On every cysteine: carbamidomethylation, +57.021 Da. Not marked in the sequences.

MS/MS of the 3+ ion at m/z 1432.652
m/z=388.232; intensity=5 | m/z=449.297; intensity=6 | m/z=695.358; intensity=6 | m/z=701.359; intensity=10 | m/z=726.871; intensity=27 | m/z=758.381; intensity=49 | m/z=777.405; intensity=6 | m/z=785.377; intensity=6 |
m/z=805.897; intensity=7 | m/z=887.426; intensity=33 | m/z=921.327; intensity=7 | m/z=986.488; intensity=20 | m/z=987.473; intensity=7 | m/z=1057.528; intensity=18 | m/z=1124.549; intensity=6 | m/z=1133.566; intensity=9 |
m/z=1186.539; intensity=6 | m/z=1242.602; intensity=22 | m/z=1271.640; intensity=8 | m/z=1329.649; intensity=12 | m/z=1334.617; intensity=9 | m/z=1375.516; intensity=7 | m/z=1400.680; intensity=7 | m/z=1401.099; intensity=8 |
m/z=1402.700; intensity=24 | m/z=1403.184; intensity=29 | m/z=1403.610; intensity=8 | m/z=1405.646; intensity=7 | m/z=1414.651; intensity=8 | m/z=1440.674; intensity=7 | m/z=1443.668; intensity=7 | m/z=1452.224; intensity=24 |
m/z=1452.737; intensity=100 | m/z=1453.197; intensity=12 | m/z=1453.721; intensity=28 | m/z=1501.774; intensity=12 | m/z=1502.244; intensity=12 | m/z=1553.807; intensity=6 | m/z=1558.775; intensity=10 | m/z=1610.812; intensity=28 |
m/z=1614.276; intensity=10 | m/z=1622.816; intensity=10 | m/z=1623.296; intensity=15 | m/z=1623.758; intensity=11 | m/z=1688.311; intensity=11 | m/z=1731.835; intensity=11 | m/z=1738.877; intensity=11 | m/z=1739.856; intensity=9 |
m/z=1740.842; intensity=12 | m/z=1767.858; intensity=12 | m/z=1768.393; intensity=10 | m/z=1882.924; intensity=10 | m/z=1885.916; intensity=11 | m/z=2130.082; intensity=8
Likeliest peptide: EM(+15.99)QENDASMQNVVFDYLHATAFQGTPLGQAVEGPSENVR
Conf.: probable
Bond coverage: 21 of 38; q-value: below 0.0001; Measured neutral mass: 4294.934 Da; Stretches of unproven order: E1-A7, F14-D15, Y16-L17, H18-A21, P26-L27, G28-Q29, P34-E36, N37-R39
Peak identities: 388.23: y3 | 701.36: y6 | 758.38: y7 | 887.43: y8 | 986.49: y9 | 1057.53: y10 | 1242.60: y12 | 1452.74: y14 | 726.87: y14^2 | 1553.81: y15 | 777.41: y15^2 | 1610.81: y16 | 805.90: y16^2 | 1738.88: y17 | 1885.92: y18 | 1133.57: y22^2 | 1271.64: y24^2 | 1402.70: y26^2 | 1452.22: y27^2 | 1501.77: y28^2 | 1558.78: y29^2 | 1622.82: y30^2 | 1688.31: y31^2 | 1731.84: y32^2 | 921.33: b8 | 1124.55: y22-18^2 | 1614.28: y30-17^2 | 1375.52: b12-18

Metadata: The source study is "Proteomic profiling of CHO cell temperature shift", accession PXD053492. This sample is of Cricetulus griseus origin. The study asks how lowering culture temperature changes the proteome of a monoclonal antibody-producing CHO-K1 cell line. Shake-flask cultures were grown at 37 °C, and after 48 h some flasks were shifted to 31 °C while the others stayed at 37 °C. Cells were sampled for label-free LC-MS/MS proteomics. Sample conditions: strain: CHO-K1 (monoclonal antibody producing); material: cells; medium: SFM-II; treatment: temperature shift to 31 °C. For digestion, trypsin was used. How were the spectra acquired? On Orbitrap Eclipse, using HCD.